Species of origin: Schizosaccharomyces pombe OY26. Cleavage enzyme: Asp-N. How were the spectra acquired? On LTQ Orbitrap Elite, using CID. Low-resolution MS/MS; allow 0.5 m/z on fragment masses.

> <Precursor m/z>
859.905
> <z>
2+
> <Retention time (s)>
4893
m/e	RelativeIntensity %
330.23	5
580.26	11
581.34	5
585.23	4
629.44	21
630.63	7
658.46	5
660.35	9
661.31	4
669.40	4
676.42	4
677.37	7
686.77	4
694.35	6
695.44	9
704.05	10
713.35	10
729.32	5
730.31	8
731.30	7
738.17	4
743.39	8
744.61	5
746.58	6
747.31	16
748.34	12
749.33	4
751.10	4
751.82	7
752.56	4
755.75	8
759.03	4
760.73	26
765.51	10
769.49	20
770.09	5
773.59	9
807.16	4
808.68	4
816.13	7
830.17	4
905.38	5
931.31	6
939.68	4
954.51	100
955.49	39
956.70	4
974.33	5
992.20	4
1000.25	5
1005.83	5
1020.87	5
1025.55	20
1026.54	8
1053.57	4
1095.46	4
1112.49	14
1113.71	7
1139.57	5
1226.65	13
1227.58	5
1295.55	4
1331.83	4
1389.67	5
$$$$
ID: SLEYNSAPNYRELY [near certain]
Modified residues: none | Elemental formula: C77H111N19O26 | Monoisotopic mass: 1717.7948 Da | Bonds covered: 9 of 13 | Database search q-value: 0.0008 | From protein: Probable ketol-acid reductoisomerase, mitochondrial (ilv5, P78827) | Organism: Schizosaccharomyces pombe | Order not fixed by the main ion series: S1-E3, P8-N9, E12-L13
Peaks accounted for:
ion	m/z
b3	330.23
y4	580.26
y4 isotope	581.34
b6-H2O	676.42
b6-NH3	677.37
b6	694.35
y11^2+	695.44
b12-H2O^2+	704.05
y5	743.39
b7-H2O	747.31
b7	765.51
b13^2+	769.49
y7	954.51
y7 isotope	955.49
y8	1025.55
y8 isotope	1026.54
y9-NH3	1095.46
y9	1112.49
b10	1139.57
y10	1226.65
y10 isotope	1227.58
b11	1295.55
y11	1389.67